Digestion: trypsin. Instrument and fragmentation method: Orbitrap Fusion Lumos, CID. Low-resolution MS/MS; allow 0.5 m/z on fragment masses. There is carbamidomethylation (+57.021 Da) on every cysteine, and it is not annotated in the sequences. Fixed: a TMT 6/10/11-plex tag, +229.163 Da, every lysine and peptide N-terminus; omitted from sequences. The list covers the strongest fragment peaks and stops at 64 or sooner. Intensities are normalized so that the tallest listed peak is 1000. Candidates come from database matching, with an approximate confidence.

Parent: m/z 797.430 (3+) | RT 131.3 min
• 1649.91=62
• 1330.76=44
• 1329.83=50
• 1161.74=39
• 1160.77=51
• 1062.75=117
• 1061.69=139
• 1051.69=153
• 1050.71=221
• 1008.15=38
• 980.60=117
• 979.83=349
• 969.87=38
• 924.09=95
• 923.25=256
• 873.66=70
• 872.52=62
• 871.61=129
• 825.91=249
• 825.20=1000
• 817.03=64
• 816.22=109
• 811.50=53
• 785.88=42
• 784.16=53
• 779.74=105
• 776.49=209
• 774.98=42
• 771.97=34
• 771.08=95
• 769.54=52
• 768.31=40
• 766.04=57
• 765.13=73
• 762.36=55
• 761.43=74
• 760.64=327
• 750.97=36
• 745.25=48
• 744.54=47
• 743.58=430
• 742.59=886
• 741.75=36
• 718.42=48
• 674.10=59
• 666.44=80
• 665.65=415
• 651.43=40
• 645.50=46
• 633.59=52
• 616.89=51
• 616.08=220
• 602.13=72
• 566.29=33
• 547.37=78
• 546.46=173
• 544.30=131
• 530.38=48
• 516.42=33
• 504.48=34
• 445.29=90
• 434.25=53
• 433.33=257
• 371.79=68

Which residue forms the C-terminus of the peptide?
K, that is, lysine.

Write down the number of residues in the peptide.
It has 17 residues.

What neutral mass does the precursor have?
Taking the proton mass 1.00728 off the m/z and then multiplying by 3 gives 2389.268 Da.

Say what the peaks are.
- 371.79: y5^2
- 433.33: y2
- 434.25: y2 iso1
- 546.46: y3
- 547.37: y3 iso1
- 566.29: b8^2
- 616.08: b9^2 or y14^3
- 645.50: y4
- 665.65: b10^2
- 742.59: y5
- 743.58: y5 iso1
- 760.64: b11^2
- 769.54: b5
- 811.50: y12^2
- 816.22: b12-H2O^2
- 825.20: b12^2
- 871.61: y6
- 872.52: y6 iso1
- 873.66: b13^2
- 923.25: b14^2
- 979.83: b15^2
- 1008.15: b16^2
- 1061.69: y7
- 1062.75: y7 iso1
- 1160.77: y8
- 1161.74: y8 iso1
- 1329.83: b10
- 1330.76: b10 iso1

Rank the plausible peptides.
DVTHSTM[+15.9949]NVVW[+3.9949]EPVLGK (90%)

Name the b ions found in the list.
b5, b8, b10, b11, b12, b13, b14, b15 and b16.